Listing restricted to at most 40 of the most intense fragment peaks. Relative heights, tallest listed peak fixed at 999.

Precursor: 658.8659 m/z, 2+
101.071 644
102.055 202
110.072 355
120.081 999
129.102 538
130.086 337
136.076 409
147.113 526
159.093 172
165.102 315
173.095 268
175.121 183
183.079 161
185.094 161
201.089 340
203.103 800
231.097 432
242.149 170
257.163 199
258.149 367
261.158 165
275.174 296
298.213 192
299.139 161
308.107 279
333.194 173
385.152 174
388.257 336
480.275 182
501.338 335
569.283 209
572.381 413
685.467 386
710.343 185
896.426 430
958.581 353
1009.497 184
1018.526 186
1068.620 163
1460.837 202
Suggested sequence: TEQC(cam)LLALLQK
How sure: 99%
Modified residues: carbamidomethylation on C4
Chemical formula: C57H101N15O18S
Precursor mass error: +0.2 ppm
Explained intensity: 51%
Protein match: Tyrosine-protein kinase BAZ1B (Baz1b, A6J0E2)
Position in protein: 1425-1435
Species: Rattus norvegicus
Neutral mass: 1315.717 Da
Residues the ladder does not order: T1-E2, C4-L5
Explained peaks:
101.071 644 Q immonium
102.055 202 E immonium
110.072 355 unknown
120.081 999 unknown
129.102 538 y1-H2O
130.086 337 y1-NH3
136.076 409 unknown
147.113 526 y1
159.093 172 unknown
165.102 315 unknown
173.095 268 unknown
175.121 183 unknown
183.079 161 unknown
185.094 161 unknown
201.089 340 unknown
203.103 800 a2
231.097 432 b2
242.149 170 unknown
257.163 199 y2-H2O
258.149 367 y2-NH3
261.158 165 unknown
275.174 296 y2
298.213 192 internal-LLA
299.139 161 unknown
308.107 279 unknown
333.194 173 unknown
385.152 174 unknown
388.257 336 y3
480.275 182 unknown
501.338 335 y4
569.283 209 unknown
572.381 413 y5
685.467 386 y6
710.343 185 unknown
896.426 430 unknown
958.581 353 y8
1009.497 184 unknown
1018.526 186 unknown
1068.620 163 unknown
1460.837 202 unknown

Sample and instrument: Sample organism: Rattus norvegicus. Experimental condition: material: primary hippocampal neurons, immunoprecipitate; time: 10 days in vitro. Protease used: trypsin. Spectra from Q Exactive HF-X. The software merged each recognised isotope cluster into one peak at charge 1.